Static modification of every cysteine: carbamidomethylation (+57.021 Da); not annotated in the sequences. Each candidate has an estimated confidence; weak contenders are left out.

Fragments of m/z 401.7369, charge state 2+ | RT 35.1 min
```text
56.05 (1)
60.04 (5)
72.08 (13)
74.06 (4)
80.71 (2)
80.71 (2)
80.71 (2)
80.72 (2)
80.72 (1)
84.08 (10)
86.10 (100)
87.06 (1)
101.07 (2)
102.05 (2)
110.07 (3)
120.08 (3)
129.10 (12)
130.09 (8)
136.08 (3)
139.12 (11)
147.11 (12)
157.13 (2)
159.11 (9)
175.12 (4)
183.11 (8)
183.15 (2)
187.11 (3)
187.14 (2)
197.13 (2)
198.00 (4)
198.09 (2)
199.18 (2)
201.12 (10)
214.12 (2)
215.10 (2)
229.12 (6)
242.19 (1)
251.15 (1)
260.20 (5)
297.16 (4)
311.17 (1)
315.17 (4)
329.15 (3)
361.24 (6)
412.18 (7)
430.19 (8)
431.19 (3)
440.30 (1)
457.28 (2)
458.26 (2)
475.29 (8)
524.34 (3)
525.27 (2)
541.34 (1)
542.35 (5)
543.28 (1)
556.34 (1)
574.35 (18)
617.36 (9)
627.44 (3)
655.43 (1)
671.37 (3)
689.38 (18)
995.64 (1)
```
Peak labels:
ion	m/z
y_1+ +K	147.11
y_2+ +L	260.20
y_3+ +T	361.24
y_4+ +N	475.29
y_5+ +V	574.35
y_6+ +D	689.38
b_2+ +LD	229.12
b_5+ +VNT	543.28
y_1-H2O+	129.10
y_1-NH3+	130.09
y_2-H2O+	242.19
y_4-H2O+	457.28
y_4-NH3+	458.26
y_5-H2O+	556.34
y_6-H2O+	671.37
b_5-H2O+	525.27
a_2+	201.12
internal DV-CO	187.11
internal VN	214.12
internal DV	215.10
internal VNT-H2O	297.16
internal VNT	315.17
internal DVN	329.15
internal DVNT	430.19
imm V	72.08
imm T	74.06
imm K-NH3	84.08
imm L/I	86.10
imm N	87.06
Peptide matches:
1. LDVNTLK (0.99)
Theoretical neutral mass: 801.4596 Da | Error: -0.5 ppm | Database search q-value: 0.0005 | From protein: Putative p30 dbc protein (G4VSY1) | Species: Schistosoma mansoni | Precursor neutral mass: 801.459 Da | Residues whose order the peaks leave open: none

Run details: The sample material stems from Schistosoma mansoni. Reanalysis of shotgun proteomics data from dissected esophageal fragments of adult Schistosoma mansoni worms, aimed at characterising esophageal gland proteins (such as MEG proteins) as potential vaccine antigens. The original design compared esophageal fragments with the posterior male body as a reference proteome. Conditions of this sample: material: esophageal fragment of adult worm; time: adult, 45 days after mouse infection. The proteins underwent trypsin digestion. The spectra were recorded on Q Exactive HF.